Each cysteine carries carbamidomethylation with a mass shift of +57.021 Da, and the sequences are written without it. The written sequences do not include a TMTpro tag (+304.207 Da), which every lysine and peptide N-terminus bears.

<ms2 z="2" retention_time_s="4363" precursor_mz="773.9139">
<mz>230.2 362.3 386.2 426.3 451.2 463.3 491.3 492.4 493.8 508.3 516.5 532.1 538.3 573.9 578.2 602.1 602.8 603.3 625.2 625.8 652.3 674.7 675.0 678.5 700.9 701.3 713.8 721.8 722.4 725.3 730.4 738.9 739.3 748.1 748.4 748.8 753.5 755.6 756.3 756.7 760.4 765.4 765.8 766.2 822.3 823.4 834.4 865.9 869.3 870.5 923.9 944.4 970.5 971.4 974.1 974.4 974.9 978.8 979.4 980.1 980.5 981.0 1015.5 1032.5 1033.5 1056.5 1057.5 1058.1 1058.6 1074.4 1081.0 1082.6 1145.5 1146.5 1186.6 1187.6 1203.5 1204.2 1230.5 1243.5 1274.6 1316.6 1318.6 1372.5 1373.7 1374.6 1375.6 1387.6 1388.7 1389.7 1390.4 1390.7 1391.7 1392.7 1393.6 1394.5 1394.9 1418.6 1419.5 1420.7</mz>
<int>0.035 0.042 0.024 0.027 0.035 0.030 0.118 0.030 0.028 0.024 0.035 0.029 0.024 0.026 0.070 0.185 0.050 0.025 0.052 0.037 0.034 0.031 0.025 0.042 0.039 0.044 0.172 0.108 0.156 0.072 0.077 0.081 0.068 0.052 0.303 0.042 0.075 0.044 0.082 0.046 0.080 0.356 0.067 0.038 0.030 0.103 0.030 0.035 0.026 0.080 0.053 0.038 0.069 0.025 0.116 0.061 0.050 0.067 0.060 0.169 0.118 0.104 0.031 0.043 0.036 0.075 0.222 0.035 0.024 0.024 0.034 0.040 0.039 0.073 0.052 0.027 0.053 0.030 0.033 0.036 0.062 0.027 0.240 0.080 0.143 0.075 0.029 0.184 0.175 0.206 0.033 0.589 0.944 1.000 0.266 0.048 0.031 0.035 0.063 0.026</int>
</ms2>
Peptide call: GESFGSYLGAVR, probability 90%
PTMs: only the fixed ones
Molecular formula: C63[13C]7H108N16[15N]2O21
Theoretical neutral mass: 1545.8112 Da
Intensity explained: 11%
Cleavages seen: 8 of 11
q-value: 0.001
Order not shown by the fragments: G5-S6, G9-V11
Ions assigned: 362.3 b1+ | 463.3 a2+ | 491.3 b2+ | 492.4 b2+ 13C | 578.2 b3+ | 678.5 y6+ | 725.3 b4+ | 748.4 y7-NH3+ | 822.3 y8+ | 869.3 b6+ | 1032.5 b7+ | 1056.5 y10+ | 1145.5 b8+ | 1372.5 b11+

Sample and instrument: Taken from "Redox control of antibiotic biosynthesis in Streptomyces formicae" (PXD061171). Sampled organism(s): Streptomyces formicae. Sample conditions: material: whole-cell biomass; medium: SFM agar; time: 5 days growth. Digest: trypsin. The instrument in this experiment was Orbitrap Eclipse; ions were fragmented by CID. MS2 resolution: low (0.5 m/z tolerance).